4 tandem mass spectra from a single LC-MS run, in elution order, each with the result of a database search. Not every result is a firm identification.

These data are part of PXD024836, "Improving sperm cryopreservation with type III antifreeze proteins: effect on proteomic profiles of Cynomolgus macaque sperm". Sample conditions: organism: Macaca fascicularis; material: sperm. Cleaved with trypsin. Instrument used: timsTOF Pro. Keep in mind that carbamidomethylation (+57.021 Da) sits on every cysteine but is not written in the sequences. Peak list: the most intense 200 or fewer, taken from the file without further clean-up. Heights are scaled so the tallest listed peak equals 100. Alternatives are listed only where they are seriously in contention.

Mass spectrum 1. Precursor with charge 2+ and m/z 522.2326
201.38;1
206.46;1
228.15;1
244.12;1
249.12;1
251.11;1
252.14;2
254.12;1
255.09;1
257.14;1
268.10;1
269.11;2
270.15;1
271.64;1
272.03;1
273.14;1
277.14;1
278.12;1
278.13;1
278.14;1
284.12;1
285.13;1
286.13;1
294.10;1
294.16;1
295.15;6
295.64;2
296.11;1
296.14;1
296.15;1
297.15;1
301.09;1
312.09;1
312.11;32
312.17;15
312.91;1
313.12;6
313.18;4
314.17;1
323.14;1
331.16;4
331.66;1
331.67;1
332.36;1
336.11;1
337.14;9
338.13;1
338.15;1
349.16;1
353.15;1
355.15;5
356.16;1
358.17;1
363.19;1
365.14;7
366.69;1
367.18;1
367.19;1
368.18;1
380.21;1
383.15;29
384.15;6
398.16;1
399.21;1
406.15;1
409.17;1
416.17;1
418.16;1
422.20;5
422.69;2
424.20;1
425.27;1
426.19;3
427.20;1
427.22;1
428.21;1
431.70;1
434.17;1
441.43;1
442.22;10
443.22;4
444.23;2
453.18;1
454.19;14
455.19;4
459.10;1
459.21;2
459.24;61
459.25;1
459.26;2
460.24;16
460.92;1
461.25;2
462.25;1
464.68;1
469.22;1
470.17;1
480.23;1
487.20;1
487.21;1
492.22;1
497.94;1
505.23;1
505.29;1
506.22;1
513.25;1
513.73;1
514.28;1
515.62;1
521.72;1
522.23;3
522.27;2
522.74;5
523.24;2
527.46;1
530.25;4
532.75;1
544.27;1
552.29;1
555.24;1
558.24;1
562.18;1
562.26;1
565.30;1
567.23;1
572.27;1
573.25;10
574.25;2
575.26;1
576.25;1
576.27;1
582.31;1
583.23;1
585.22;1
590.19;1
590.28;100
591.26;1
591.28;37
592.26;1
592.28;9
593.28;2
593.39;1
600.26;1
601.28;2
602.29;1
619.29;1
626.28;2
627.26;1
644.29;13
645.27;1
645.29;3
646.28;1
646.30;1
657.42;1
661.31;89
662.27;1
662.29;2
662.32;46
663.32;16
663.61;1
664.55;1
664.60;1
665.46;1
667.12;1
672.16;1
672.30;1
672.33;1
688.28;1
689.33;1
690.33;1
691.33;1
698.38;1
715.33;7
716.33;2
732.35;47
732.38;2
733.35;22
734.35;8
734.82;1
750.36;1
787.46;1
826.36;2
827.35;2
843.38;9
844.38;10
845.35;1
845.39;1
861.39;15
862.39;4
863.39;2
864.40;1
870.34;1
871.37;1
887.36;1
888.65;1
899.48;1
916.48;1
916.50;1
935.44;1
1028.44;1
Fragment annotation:
312.17,y2 +HR
459.24,y3 +F
590.28,y4 +M
295.64,y4^2
661.31,y5 +A
331.16,y5^2
732.35,y6 +A
861.39,y7 +E
312.11,b3 +(-18.01)-EAE
383.15,b4 +A
454.19,b5 +A
585.22,b6 +M
294.16,y2-18
295.15,y2-17
442.22,y3-17
572.27,y4-18
573.25,y4-17
644.29,y5-17
715.33,y6-17
358.17,y6-17^2
843.38,y7-18
422.20,y7-18^2
422.69,y7-17^2
294.10,b3-18
365.14,b4-18
284.12,a3
355.15,a4
426.19,a5
522.23,parent^2
257.14,internal-FH-28
285.13,internal-FH
416.17,internal-MFH
296.14,y4^2 isotope
313.12,b3 isotope
313.18,y2 isotope
356.16,a4 isotope
384.15,b4 isotope
427.20,a5 isotope
443.22,y3-17 isotope
455.19,b5 isotope
460.24,y3 isotope
461.25,y3 2nd isotope
462.25,y3 3rd isotope
574.25,y4-17 isotope
575.26,y4-17 2nd isotope
591.28,y4 isotope
592.28,y4 2nd isotope
593.28,y4 3rd isotope
645.29,y5-17 isotope
646.30,y5-17 2nd isotope
662.32,y5 isotope
663.32,y5 2nd isotope
716.33,y6-17 isotope
733.35,y6 isotope
734.35,y6 2nd isotope
862.39,y7 isotope
863.39,y7 2nd isotope
864.40,y7 3rd isotope
Top hit: (-18.01)-EAEAAMFHR
Estimated confidence: likely
Measured neutral mass: 1042.451 Da

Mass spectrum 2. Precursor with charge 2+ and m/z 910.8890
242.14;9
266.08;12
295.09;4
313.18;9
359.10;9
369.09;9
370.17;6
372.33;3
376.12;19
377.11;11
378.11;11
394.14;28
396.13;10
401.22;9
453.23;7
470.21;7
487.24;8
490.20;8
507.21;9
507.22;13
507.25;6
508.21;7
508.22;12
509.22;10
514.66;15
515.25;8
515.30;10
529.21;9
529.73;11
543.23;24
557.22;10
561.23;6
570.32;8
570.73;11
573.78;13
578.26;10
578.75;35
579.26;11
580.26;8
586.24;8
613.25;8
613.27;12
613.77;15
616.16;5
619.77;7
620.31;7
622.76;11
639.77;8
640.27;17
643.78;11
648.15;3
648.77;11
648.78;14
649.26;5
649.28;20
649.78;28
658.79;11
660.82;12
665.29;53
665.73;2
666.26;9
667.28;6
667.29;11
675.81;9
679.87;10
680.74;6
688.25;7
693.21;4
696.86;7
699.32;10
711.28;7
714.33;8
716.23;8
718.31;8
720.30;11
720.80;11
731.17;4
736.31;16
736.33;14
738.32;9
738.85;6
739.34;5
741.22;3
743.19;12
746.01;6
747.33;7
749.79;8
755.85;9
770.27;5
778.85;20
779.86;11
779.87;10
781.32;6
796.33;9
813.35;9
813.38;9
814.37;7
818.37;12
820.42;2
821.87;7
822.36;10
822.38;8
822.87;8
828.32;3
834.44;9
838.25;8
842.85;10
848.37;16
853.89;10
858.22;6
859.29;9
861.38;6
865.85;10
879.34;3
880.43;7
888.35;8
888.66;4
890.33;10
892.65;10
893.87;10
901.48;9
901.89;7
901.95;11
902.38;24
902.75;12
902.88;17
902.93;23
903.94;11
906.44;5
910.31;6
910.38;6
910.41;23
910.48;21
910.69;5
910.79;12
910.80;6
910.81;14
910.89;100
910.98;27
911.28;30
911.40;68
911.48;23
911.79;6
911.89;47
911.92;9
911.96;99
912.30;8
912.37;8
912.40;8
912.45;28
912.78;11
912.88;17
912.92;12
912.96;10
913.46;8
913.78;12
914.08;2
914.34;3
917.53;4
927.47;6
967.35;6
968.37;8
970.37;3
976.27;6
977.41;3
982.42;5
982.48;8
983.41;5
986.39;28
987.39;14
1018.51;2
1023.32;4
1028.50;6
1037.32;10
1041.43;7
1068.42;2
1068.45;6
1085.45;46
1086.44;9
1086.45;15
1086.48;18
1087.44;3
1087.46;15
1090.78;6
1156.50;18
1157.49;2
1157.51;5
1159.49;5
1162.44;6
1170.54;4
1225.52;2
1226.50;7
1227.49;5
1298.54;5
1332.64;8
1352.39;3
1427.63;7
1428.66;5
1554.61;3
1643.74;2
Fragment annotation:
266.08,y2 +SC
394.14,y3 +Q
507.22,y4 +L
578.26,y5 +A
665.29,y6 +S
736.33,y7 +A
906.44,y9 +AV
796.33,y15^2
986.39,b9
1085.45,b10 +V
543.23,b10^2
1156.50,b11 +A
578.75,b11^2
1427.63,b14 +SAL
714.33,b14^2
821.87,b16^2 +QS
376.12,y3-18
377.11,y3-17
490.20,y4-17
561.23,y5-17
718.31,y7-18
818.37,y8-17
770.27,b7-17
968.37,b9-18
1068.42,b10-17
1225.52,b12-18
1226.50,b12-17
613.27,b12-18^2
613.77,b12-17^2
648.78,b13-18^2
649.28,b13-17^2
813.35,b16-17^2
901.89,parent-18^2
902.38,parent-17^2
910.89,parent^2
649.78,b13-17^2 isotope
822.36,b16^2 isotope
822.87,b16^2 2nd isotope
902.88,parent-17^2 isotope
911.40,parent^2 isotope
987.39,b9 isotope
1086.45,b10 isotope
1087.46,b10 2nd isotope
1157.51,b11 isotope
1227.49,b12-17 isotope
Top hit: QTMSHDSQAVASALQSC
Estimated confidence: near certain
Calculated monoisotopic mass: 1819.7829 Da
Share of listed intensity explained: 35%
Cleavages seen: 10 of 16
Measured neutral mass: 1819.763 Da
Order not shown by the fragments: Q1-T2, M3-Q8

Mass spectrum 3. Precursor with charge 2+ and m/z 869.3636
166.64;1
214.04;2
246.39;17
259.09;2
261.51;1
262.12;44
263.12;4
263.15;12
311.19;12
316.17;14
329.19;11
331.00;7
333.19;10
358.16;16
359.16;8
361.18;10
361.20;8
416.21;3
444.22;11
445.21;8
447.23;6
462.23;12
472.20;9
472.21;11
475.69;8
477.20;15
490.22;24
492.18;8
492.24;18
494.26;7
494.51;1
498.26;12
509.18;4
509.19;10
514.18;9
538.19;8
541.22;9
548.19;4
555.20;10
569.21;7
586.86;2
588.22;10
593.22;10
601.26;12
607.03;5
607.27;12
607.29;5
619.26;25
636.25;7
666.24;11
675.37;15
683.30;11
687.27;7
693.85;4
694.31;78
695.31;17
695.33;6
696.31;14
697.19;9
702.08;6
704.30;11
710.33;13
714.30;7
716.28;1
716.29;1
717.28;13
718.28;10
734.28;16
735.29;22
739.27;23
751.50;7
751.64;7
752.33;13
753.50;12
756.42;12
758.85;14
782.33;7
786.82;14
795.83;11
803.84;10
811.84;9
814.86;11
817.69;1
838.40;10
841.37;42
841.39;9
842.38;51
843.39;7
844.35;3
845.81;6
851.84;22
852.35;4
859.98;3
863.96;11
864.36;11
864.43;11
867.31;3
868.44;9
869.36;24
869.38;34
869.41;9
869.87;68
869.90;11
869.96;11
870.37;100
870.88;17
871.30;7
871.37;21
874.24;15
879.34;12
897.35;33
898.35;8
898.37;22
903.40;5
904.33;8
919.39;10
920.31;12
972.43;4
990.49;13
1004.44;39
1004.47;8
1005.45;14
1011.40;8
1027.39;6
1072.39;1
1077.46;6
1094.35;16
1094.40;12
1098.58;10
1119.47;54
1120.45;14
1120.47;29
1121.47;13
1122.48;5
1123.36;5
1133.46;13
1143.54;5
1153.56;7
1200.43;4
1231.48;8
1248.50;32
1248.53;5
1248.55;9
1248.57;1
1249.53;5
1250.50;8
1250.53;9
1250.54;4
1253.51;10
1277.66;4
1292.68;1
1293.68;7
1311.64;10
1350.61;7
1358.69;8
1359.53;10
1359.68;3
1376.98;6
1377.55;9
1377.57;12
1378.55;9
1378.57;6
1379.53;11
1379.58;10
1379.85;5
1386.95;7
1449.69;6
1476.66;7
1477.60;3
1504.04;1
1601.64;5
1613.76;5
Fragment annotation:
329.19,y3 +GPR
492.24,y4 +Y
607.27,y5 +D
694.31,y6 +S
841.39,y7 +F
1004.44,y8 +Y
1119.47,y9 +D
1248.50,y10 +E
1377.57,y11 +E
795.83,y13^2 +NV
262.12,b2 +FN
361.18,b3 +V
490.22,b4 +E
619.26,b5 +E
734.28,b6 +D
897.35,b7 +Y
1231.48,y10-17
1359.53,y11-18
786.82,y13-18^2
472.21,b4-18
601.26,b5-18
716.29,b6-18
717.28,b6-17
879.34,b7-18
1027.39,b8-17
333.19,a3
462.23,a4
869.36,a7
358.16,internal-VEE
472.20,internal-NVEE
263.12,b2 isotope
695.31,y6 isotope
696.31,y6 2nd isotope
718.28,b6-17 isotope
898.35,b7 isotope
1005.45,y8 isotope
1120.47,y9 isotope
1121.47,y9 2nd isotope
1122.48,y9 3rd isotope
1378.57,y11 isotope
Top hit: FNVEEDYFSDYGPR
Estimated confidence: near certain
Calculated monoisotopic mass: 1736.7318 Da
Share of listed intensity explained: 34%
Cleavages seen: 11 of 13
Measured neutral mass: 1736.713 Da
Order not shown by the fragments: G12-R14

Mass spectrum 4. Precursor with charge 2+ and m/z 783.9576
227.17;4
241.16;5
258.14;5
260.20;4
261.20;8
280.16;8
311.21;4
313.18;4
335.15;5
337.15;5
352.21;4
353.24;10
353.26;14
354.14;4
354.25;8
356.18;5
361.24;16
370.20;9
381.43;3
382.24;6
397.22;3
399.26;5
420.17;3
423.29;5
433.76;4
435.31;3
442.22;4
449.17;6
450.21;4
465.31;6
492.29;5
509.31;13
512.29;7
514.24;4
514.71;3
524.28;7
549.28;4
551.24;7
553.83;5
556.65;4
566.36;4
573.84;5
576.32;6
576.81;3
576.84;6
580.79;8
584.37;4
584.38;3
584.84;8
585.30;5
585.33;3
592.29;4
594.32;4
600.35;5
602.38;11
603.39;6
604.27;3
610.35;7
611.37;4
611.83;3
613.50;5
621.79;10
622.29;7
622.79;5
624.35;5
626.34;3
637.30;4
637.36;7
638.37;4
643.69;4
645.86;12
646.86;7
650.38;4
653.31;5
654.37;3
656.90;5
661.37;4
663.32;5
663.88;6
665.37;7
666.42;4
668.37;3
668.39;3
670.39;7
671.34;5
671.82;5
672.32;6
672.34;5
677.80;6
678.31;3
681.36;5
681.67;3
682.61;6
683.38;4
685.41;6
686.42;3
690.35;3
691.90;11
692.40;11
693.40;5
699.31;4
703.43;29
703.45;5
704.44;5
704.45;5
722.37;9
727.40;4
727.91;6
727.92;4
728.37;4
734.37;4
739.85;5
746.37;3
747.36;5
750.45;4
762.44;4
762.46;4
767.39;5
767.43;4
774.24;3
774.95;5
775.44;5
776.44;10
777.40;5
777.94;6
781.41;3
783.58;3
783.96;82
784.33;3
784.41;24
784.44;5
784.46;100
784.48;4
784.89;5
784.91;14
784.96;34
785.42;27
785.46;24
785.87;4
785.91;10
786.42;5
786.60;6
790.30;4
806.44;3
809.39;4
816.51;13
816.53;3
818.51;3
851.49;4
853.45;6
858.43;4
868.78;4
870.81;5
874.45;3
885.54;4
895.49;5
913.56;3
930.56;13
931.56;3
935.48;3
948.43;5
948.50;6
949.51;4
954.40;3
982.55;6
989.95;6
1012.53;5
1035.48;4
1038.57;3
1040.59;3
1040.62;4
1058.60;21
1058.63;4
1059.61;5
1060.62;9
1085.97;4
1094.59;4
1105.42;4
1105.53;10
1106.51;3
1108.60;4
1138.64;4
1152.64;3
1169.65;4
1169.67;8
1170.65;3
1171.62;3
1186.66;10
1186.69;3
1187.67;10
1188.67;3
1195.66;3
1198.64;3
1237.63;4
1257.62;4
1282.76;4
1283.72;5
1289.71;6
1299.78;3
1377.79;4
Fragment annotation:
260.20,y2 +LK
361.24,y3 +T
602.38,y5 +QL
703.43,y6 +T
816.51,y7 +L
930.56,y8 +N
1058.60,y9 +Q
1186.66,y10 +Q
650.38,y11^2 +I
691.90,y12^2 +T(-18.01)
727.40,y13^2 +A
509.31,b5
637.36,b6 +Q
584.37,y5-18
685.41,y6-18
1040.59,y9-18
1169.65,y10-17
584.84,y10-18^2
585.33,y10-17^2
683.38,y12-17^2
492.29,b5-17
734.37,b7-17
948.50,b9-17
1289.71,b12-18
774.95,parent-18^2
775.44,parent-17^2
783.96,parent^2
603.39,y5 isotope
638.37,b6 isotope
692.40,y12^2 isotope
704.44,y6 isotope
727.91,y13^2 isotope
931.56,y8 isotope
949.51,b9-17 isotope
1059.61,y9 isotope
1170.65,y10-17 isotope
1187.67,y10 isotope
1188.67,y10 2nd isotope
Top hit: LAT(-18.01)IQQNLTQLTLK
Estimated confidence: very likely
Calculated monoisotopic mass: 1565.9141 Da
Share of listed intensity explained: 27%
Cleavages seen: 11 of 13
Measured neutral mass: 1565.901 Da
Order not shown by the fragments: Q10-L11, L13-K14